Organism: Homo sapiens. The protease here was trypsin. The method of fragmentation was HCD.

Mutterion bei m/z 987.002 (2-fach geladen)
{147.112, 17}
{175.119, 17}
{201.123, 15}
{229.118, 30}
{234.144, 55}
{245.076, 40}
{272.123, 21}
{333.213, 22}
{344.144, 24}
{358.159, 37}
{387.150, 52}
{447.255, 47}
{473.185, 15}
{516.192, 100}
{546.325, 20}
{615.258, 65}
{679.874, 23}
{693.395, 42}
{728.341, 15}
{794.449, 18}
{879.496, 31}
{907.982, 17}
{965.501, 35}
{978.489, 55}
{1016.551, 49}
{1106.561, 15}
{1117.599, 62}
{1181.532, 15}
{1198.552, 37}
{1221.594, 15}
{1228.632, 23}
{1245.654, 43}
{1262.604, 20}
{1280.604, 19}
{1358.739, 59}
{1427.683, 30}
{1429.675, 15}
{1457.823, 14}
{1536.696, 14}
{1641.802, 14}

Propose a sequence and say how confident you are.
- [Carbamyl]-DLDEVLQTHSVFVNVSK [0.99]

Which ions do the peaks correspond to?
m/z 147.112: y1
m/z 201.123: LD-CO internal
m/z 229.118: LD internal
m/z 234.144: y2
m/z 245.076: DE internal
m/z 272.123: b2
m/z 333.213: y3
m/z 344.144: DEV internal
m/z 358.159: LDE internal
m/z 387.150: b3
m/z 447.255: y4
m/z 516.192: b4
m/z 546.325: y5
m/z 615.258: b5
m/z 679.874: y12++
m/z 693.395: y6
m/z 728.341: b6
m/z 879.496: y8
m/z 907.982: y16++
m/z 978.489: prec-NH3++
m/z 1016.551: y9
m/z 1117.599: y10
m/z 1181.532: b10
m/z 1228.632: y11-NH3
m/z 1245.654: y11
m/z 1262.604: b11-H2O
m/z 1280.604: b11
m/z 1358.739: y12
m/z 1427.683: b12

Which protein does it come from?
Ribosome maturation protein SBDS (SBDS, Q9Y3A5), residues 46 to 62.